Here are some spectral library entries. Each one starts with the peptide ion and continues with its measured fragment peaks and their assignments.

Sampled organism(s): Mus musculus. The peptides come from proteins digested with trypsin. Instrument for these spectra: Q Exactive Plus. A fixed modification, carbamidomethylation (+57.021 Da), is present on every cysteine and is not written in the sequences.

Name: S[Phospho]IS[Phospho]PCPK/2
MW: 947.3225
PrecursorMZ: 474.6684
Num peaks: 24
129.102 2 y1-H2O
136.062 3
152.057 5
155.118 19
183.113 3 b2-H3PO4
214.098 1
223.108 4
224.140 1
226.156 2 y2-H2O
236.103 1
244.166 10 y2
252.135 3
253.095 7 a2
258.091 3 int. PC
312.050 2
327.112 3
354.182 2
362.178 6
376.692 37
404.196 6 y3
501.250 48 y4
552.260 21
570.271 100 y5-H3PO4
668.247 39 y5
Estimated confidence: 0.99

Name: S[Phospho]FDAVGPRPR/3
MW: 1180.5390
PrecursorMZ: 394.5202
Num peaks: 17
120.080 3 imm F
129.102 2
160.076 7
175.118 2 y1
185.165 10
189.102 10
252.918 5
291.678 7 y5^2+
376.730 78 y7^2+
434.243 100 y8^2+
440.062 9
500.584 10
503.788 12
507.776 14 y9^2+
514.782 12
565.323 21 y5-NH3
567.070 13
Estimated confidence: 0.99